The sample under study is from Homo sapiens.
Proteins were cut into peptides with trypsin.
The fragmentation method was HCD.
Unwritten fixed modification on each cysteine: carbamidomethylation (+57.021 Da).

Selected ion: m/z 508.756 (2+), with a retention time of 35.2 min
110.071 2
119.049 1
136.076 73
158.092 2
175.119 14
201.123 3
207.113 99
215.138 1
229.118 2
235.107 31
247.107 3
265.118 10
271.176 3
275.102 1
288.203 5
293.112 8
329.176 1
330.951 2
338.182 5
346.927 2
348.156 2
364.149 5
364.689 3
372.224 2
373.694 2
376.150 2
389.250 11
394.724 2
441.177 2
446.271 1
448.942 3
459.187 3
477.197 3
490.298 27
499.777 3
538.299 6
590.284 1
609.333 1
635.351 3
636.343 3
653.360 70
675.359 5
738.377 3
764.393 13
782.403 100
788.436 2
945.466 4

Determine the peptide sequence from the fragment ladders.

A neutral mass of 1015.497 Da follows from the precursor at m/z 508.756 with charge 2+.

y series from the C-terminal end, starting value H2O + H+ (19.018):
y1 175.119: +156.101 = R
y2 288.203: +113.084 = L/I
y3 389.250: +101.047 = T
y4 490.298: +101.048 = T
y5 653.360: +163.062 = Y
y6 782.403: +129.043 = E
y7 945.466: +163.063 = Y
Remainder from the last y ion to MH+: 71.04 = A

From a start of one proton (1.007), the b ions read from the N-terminal end:
b2 235.107: +234.100 = possibly A + Y, or F + S, or H + P
b3 364.149: +129.042 = E

Peptide matched to the spectrum: AYEYTTIR, computed mass 1015.497 Da. The masses do not tell L from I, so that choice is not read from the ladders.

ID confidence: 99%
Matched peaks: 136.08 is imm Y, 158.09 is y_1-NH3, 175.12 is y_1, 207.11 is a_2, 215.14 is internal TI, 235.11 is b_2, 247.11 is internal YT-H2O, 265.12 is internal YT, 271.18 is y_2-NH3, 275.10 is internal YE-H2O, 288.20 is y_2, 293.11 is internal YE, 364.15 is b_3, 372.22 is y_3-NH3, 389.25 is y_3, 490.30 is y_4, 635.35 is y_5-H2O, 653.36 is y_5, 764.39 is y_6-H2O, 782.40 is y_6, 945.47 is y_7